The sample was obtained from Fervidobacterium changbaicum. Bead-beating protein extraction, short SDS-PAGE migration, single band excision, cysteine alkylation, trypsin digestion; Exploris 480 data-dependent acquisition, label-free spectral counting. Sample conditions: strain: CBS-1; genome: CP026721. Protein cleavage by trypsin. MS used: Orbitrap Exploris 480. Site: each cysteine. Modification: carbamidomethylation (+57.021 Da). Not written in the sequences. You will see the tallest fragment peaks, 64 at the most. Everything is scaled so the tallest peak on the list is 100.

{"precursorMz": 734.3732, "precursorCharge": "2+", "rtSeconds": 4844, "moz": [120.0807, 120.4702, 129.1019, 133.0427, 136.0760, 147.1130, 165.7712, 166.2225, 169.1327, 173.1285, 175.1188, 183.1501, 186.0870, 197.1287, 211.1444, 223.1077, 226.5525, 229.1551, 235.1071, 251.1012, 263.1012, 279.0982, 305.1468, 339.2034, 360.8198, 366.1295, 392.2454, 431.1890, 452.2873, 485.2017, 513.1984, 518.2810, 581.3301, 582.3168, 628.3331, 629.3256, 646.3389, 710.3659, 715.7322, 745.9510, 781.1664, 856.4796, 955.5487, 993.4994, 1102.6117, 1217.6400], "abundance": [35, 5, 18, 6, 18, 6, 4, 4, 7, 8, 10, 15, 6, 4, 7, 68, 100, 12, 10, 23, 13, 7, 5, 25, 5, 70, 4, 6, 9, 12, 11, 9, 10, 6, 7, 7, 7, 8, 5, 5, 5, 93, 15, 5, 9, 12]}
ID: SYDFVPIQLEEK
Confidence: 99%
PTMs: none
Molecular formula: C68H102N14O22
Intensity explained: 71%
Protein match: Histidine ammonia-lyase (hutH, A0ABX5QPU1)
Residues: 184-195
Protein's organism: Fervidobacterium changbaicum
Termini: one end was not made by the enzyme
Peak identities: 120.0807 (imm. F) | 129.1019 (y1-18) | 136.0760 (imm. Y) | 147.1130 (y1) | 169.1327 (int(VP-28)) | 183.1501 (int(PI-28)) | 197.1287 (int(VP)) | 211.1444 (int(PI)) | 223.1077 (a2) | 235.1071 (int(DF-28)) | 251.1012 (b2) | 263.1012 (int(DF)) | 279.0982 (int(YD)) | 339.2034 (int(PIQ)) | 366.1295 (b3) | 452.2873 (int(PIQL)) | 485.2017 (a4) | 513.1984 (b4) | 518.2810 (y4) | 581.3301 (int(PIQLE)) | 628.3331 (y5-18) | 646.3389 (y5) | 856.4796 (y7) | 955.5487 (y8) | 1102.6117 (y9) | 1217.6400 (y10)